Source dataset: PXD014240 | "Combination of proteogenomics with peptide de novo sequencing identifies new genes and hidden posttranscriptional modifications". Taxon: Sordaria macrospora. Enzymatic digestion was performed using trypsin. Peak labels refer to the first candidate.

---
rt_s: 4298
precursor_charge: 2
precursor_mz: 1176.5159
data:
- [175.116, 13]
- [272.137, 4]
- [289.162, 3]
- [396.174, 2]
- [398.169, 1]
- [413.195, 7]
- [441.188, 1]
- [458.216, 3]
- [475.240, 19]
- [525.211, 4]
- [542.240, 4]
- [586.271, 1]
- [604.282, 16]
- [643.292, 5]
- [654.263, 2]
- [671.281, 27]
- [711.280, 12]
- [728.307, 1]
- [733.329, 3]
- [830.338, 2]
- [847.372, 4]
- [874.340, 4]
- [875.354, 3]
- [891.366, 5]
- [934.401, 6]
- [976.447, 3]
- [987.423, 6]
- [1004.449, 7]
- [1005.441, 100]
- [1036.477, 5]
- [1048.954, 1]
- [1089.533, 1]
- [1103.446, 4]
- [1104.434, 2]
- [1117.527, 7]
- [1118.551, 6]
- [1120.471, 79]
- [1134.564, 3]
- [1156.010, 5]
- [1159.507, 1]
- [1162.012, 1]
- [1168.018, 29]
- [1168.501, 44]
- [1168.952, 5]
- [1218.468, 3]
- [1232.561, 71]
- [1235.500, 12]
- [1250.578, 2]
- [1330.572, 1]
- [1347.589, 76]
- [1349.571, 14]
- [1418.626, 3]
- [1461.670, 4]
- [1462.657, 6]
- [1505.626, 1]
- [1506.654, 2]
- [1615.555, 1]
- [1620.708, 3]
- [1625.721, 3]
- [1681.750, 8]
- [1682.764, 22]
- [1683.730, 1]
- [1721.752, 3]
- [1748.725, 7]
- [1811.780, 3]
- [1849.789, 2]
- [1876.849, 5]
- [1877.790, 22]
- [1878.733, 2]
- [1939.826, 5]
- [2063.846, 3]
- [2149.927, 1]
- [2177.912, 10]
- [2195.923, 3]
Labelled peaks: 175.116 [y1], 289.162 [y2], 475.240 [y3], 604.282 [y4], 733.329 [y5], 847.372 [y6], 934.401 [y7], 1005.441 [y8], 1120.471 [y9], 1235.500 [y10], 1461.670 [y12], 1681.750 [y14], 1939.826 [y16], 413.195 [b3], 542.240 [b4], 671.281 [b5], 728.307 [b6], 891.366 [b7], 1004.449 [b8], 1117.527 [b9], 1232.561 [b10], 1347.589 [b11], 1418.626 [b12], 1748.725 [b15], 1877.790 [b16], 2063.846 [b17], 2177.912 [b18], 272.137 [y2-NH3], 458.216 [y3-NH3], 586.271 [y4-H2O], 830.338 [y6-NH3], 1103.446 [y9-NH3], 1218.468 [y10-NH3], 396.174 [b3-NH3], 525.211 [b4-NH3], 654.263 [b5-NH3], 711.280 [b6-NH3], 874.340 [b7-NH3], 987.423 [b8-NH3], 1330.572 [b11-NH3], 643.292 [a5], 1089.533 [a9], 1849.789 [a16], 2149.927 [a18], 1168.018 [p-NH3^2+]
Proposed sequence: C(pyrocam)LREEGYILDDASNEEWNR
Estimated confidence: 0.70